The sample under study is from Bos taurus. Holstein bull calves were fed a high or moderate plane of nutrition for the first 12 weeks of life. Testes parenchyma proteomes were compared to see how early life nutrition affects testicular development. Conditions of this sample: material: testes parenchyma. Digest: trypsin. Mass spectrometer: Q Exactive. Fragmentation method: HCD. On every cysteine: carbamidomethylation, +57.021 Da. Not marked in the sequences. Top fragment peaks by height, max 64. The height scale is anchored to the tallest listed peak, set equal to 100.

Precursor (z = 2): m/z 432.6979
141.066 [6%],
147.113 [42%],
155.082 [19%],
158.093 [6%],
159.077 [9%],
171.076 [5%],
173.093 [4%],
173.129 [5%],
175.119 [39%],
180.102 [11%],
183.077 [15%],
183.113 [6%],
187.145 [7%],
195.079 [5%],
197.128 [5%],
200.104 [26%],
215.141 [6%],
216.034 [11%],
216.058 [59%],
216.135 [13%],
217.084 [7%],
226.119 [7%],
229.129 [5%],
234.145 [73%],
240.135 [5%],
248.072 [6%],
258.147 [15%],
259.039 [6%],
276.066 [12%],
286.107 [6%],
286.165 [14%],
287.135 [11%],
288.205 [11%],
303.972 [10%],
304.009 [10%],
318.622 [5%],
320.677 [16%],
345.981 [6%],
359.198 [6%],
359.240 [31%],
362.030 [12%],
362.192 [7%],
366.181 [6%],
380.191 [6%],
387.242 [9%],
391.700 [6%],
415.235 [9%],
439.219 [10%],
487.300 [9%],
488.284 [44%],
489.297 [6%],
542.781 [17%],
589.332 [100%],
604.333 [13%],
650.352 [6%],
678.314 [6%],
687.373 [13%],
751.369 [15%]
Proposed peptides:
* DCTEALR - 99%
Molecular formula: C33H57N11O14S
From protein: Translocase of outer mitochondrial membrane 34 (TOMM34, A0ABI0NLH2)
Location: 264-270
Protein's organism: Bos taurus
Matched peaks:
589.332 y5
488.284 y4
175.119 y1
359.240 y3
286.165 y5-H2O²⁺
276.066 b2
288.205 y2
248.072 a2
158.093 y1-NH3
366.181 y6-H2O²⁺